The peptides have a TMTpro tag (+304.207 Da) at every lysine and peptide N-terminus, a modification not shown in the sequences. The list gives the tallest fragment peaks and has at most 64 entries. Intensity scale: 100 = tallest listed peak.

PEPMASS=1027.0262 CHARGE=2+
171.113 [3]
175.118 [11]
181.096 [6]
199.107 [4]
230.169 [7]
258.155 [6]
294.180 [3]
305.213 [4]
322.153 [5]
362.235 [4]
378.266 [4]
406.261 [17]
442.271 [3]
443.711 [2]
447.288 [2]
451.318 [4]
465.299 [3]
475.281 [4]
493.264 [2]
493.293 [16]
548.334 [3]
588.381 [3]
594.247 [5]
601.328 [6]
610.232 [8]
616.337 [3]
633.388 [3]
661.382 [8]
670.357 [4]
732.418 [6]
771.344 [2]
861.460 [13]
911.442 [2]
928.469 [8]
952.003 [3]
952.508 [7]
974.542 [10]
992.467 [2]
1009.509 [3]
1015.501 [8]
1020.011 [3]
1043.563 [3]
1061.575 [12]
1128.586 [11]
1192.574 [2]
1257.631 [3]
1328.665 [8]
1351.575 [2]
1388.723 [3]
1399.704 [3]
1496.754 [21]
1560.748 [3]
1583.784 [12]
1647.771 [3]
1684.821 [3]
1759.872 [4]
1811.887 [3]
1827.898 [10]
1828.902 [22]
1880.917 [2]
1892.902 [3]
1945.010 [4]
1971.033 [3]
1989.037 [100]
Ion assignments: 175.118 = y1; 322.153 = y2; 992.467 = y8; 1192.574 = y10; 1560.748 = y14; 1647.771 = y15; 406.261 = b1; 493.293 = b2; 661.382 = b4; 732.418 = b5; 861.460 = b6; 974.542 = b7; 1061.575 = b8; 1388.723 = b11; 258.155 = y2-CH4SO; 601.328 = y5-CH4SO; 928.469 = y8-CH4SO; 1015.501 = y9-CH4SO; 1128.586 = y10-CH4SO; 1257.631 = y11-CH4SO; 1328.665 = y12-CH4SO; 1399.704 = y13-CH4SO; 1496.754 = y14-CH4SO; 1583.784 = y15-CH4SO; 475.281 = b2-H2O; 1043.563 = b8-H2O; 378.266 = a1; 465.299 = a2; 633.388 = a4; 305.213 = intact tag
What it could be:
1. TSPAAELSPTELTEM(+15.99)R - 0.99
Molecular formula: C80[13C]7H146N20[15N]2O32S; Theoretical neutral mass: 2052.0370 Da; Mass error: +0.4 ppm; Intensity explained: 48%; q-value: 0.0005; Source protein: Large ribosomal subunit protein mL39 (Mrpl39, Q9JKF7); Protein positions: 26-41; Species: Mus musculus

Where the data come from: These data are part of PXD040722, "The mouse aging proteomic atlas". The specimen is from Mus musculus. Recorded for this sample: strain: C57BL/6J; genotype: wild type; mixed in run: ages 6, 15, 24 and 30 months. Protein digestion was performed with trypsin. Measurements were performed with Orbitrap Fusion Lumos as the instrument.